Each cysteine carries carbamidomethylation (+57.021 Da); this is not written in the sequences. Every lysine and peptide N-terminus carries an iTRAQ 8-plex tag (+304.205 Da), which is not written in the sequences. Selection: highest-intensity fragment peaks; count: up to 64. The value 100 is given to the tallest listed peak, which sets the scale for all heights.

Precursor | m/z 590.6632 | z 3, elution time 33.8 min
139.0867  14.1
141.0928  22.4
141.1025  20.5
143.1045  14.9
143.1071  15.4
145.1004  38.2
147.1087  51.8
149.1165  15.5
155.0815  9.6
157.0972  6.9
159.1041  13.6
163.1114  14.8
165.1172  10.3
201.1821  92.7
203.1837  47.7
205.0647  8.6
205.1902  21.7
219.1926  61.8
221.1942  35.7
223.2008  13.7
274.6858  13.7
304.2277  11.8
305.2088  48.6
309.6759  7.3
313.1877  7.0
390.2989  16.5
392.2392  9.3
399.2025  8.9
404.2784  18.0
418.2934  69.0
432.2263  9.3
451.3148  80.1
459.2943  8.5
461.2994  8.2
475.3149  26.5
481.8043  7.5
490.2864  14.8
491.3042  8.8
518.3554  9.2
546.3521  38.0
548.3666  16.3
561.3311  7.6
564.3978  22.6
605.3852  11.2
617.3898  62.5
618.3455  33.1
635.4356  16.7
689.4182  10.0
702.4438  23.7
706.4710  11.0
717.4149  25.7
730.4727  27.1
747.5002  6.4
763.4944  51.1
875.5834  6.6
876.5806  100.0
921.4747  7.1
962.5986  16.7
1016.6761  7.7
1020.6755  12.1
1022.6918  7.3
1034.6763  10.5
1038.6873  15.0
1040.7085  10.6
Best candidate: GQAGVM[Oxidation]GFPGPK
How sure: very strong
Formula: C65[13C]14H128N20[15N]2O21S; Bond coverage: 9 of 11; Residues whose order the peaks leave open: G1-Q2, M6-G7
Peak labels: [(274.6858, "y2(2+)"), (305.2088, "cleaved tag"), (451.3148, "y1"), (490.2864, "b2"), (548.3666, "y2"), (561.3311, "b3"), (605.3852, "y3"), (618.3455, "b4"), (689.4182, "a5"), (702.4438, "y4"), (717.4149, "b5"), (921.4747, "b7")]

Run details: Sample organism: Capra hircus. Experimental condition: strain: Anhui white goat; material: ovary; itraq mix: prepubertal and pubertal ovaries. For digestion, trypsin was used. Instrument = Q Exactive HF.